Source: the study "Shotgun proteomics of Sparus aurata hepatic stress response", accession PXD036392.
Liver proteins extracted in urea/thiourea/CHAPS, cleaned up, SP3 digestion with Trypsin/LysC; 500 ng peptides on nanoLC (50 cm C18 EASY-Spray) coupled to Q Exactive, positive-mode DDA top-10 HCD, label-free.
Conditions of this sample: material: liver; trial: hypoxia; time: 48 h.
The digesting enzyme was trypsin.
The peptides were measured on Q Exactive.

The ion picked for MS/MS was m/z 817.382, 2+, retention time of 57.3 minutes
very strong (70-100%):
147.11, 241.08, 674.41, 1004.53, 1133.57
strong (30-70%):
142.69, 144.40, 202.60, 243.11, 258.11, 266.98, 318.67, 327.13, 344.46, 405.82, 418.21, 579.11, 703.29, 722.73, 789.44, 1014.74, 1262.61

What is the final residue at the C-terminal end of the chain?
That is lysine (K).

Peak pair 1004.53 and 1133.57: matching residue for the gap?
Gap of 129.04 observed, consistent with residue mass 129.04 for glutamate (E).

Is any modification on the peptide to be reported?
No, nothing to report.

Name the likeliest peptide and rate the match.
GGQEEESQDATELLK
Confidence: almost certain

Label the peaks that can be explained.
1004.53 = y_9, 1133.57 = y_10, 147.11 = y_1, 674.41 = y_6, 1262.61 = y_11, 789.44 = y_7, 258.11 = internal-QE, 243.11 = b_3

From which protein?
ATP-binding cassette sub-family F member 1 (ABCF1, A0A671U290), residues 595 to 609.

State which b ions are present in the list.
b3.

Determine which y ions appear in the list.
y1, y6, y7, y9, y10 and y11.